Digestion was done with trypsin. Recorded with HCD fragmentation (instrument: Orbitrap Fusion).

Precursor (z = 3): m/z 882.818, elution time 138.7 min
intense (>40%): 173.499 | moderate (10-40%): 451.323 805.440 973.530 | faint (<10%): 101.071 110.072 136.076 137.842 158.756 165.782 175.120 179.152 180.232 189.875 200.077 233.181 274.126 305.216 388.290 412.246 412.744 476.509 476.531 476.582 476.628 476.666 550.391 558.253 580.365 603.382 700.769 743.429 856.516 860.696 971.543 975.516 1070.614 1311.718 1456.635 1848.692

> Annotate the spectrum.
{"451.32": "y1", "580.37": "y2", "743.43": "y3", "856.52": "y4", "971.54": "y5", "1070.61": "y6", "603.38": "b3", "805.44": "b5", "973.53": "b7", "1311.72": "b10", "101.07": "imm(Q)", "110.07": "imm(H)", "136.08": "imm(Y)", "305.22": "intact tag"}

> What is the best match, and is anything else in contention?
(tmtpro)-LGQSDPAPLQHQVDIYQ(deam)K(tmtpro) [99%]